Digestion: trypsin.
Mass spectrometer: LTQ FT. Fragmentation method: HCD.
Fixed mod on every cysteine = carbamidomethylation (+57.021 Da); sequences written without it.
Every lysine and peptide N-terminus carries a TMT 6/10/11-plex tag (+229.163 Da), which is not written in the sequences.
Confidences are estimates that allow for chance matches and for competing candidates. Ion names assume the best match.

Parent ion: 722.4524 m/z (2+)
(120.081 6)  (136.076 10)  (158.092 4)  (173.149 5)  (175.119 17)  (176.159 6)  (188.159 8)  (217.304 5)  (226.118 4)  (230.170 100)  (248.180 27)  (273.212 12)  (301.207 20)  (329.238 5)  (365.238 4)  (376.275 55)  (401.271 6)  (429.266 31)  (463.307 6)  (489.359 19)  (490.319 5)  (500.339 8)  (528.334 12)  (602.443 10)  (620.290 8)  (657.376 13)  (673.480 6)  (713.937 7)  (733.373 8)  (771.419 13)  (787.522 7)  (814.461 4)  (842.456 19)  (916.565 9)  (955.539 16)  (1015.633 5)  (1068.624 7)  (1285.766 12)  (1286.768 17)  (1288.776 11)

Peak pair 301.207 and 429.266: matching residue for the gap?
Gap: 128.059 | Match: glutamine (Q) | Residue mass: 128.059

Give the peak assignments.
376.275 -> y1 +K, 489.359 -> y2 +L, 602.443 -> y3 +L, 673.480 -> y4 +A, 787.522 -> y5 +N, 916.565 -> y6 +E, 1015.633 -> y7 +V, 301.207 -> b1 +A, 429.266 -> b2 +Q, 528.334 -> b3 +V, 657.376 -> b4 +E, 771.419 -> b5 +N, 842.456 -> b6 +A, 955.539 -> b7 +L, 1068.624 -> b8 +L, 273.212 -> a1, 401.271 -> a2, 500.339 -> a3, 814.461 -> a6, 713.937 -> precursor-NH3 2+, 230.170 -> tag ion

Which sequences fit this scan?
1) AQVENALLK | 99%

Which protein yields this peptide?
Hemocyanin type 1 (A0A7R6RYX0), residues 1342 to 1350.

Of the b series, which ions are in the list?
b1, b2, b3, b4, b5, b6, b7 and b8.

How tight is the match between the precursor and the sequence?
With a calculated m/z of 722.4504, the error comes to +2.8 ppm.